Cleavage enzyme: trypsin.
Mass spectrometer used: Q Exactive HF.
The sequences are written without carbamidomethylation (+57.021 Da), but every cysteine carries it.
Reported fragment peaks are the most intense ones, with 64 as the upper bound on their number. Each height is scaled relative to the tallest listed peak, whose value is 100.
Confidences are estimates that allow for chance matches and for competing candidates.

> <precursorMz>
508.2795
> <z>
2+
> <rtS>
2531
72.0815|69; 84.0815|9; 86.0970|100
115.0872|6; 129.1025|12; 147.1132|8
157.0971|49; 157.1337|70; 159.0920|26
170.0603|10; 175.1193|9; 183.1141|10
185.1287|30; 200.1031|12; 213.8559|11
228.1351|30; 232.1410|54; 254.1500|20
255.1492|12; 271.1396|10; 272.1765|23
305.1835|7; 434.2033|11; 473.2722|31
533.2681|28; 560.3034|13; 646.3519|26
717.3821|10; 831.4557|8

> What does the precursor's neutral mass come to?
1014.544 Da [(m/z − 1.00728) × 2].

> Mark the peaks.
{"72.0815": "imm(V)", "86.0970": "imm(L/I)", "129.1025": "a2", "157.0971": "b2", "175.1193": "y1", "200.1031": "internal-GAA", "228.1351": "b3", "232.1410": "y2", "271.1396": "internal-GAAA", "434.2033": "y4", "533.2681": "y5", "646.3519": "y6"}

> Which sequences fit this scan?
* VGAAALVSDGR - 99%
Apparently also in the isolation window: ALSALSPASAK [z=2] - y1 147.1132, b2 185.1287, y3 305.1835, y5 473.2722, y6 560.3034, y9 831.4557